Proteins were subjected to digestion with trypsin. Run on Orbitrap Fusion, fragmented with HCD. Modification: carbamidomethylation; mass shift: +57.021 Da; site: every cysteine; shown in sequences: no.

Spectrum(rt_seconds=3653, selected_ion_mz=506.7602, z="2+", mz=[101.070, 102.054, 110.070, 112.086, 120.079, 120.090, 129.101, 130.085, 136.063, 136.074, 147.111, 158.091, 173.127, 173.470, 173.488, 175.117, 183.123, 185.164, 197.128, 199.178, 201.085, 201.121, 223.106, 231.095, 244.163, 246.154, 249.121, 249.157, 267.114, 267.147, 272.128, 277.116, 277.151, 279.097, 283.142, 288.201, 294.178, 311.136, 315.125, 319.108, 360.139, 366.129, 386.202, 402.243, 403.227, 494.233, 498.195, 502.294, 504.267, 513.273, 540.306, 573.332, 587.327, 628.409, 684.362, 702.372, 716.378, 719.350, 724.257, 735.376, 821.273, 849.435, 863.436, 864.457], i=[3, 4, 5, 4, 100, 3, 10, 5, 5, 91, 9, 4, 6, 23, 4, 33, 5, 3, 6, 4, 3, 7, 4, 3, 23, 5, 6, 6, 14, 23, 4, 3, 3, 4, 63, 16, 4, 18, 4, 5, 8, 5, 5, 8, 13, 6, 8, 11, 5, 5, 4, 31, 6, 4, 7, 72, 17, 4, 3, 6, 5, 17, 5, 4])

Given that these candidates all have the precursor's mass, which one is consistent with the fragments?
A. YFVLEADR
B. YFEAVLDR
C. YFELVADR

Chosen: B (YFEAVLDR). Compare the matched b and y ions: 4 for A, 7 for B and 5 for C.

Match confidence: 98%
Labelled peaks: 102.054 immonium E; 112.086 immonium R-NH3; 120.079 immonium F; 136.074 immonium Y; 158.091 y1-NH3; 175.117 y1; 201.085 internal EA; 249.121 internal FE-CO; 277.116 internal FE; 283.142 a2; 311.136 b2; 386.202 y3-NH3; 403.227 y3; 502.294 y4; 573.332 y5; 684.362 y6-H2O; 702.372 y6; 849.435 y7